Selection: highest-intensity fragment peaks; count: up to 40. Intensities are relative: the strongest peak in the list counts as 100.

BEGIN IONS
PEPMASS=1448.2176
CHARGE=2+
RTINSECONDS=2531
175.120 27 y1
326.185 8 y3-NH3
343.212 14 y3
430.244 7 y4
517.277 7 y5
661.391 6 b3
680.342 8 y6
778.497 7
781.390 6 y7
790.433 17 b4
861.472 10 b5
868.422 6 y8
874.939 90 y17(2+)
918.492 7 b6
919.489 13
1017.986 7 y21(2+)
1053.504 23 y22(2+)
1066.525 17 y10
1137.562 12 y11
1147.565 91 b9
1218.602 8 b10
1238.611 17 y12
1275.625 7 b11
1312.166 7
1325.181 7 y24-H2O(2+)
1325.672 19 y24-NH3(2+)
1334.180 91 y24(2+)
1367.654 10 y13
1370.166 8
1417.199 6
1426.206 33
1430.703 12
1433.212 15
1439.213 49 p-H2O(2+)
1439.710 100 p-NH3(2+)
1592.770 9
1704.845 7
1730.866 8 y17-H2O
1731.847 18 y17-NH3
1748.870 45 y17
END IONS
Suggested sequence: [Acetyl]-ADK[TMTpro]EAGGGDAGPRETAPTSTYSSPAR
Match probability: 99%
Runners-up: n/a
Modified residues: acetylation on the N-terminus and a TMTpro tag on K3
Formula: C114[13C]7H192N34[15N]2O46
Share of listed intensity explained: 86%
Cleavages seen: 19 of 25
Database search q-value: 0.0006
Precursor neutral mass: 2894.421 Da
Order not fixed by the main ion series: A1-D2, G7-D9, P12-R13, P17-T18, P24-A25

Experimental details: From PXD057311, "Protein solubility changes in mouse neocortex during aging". The origin of the sample is Mus musculus. Experimental condition: run type: fraction series; material: neocortex; fraction: basic pH fraction 20. The digestion used trypsin. Acquired on Orbitrap Exploris 480 with HCD.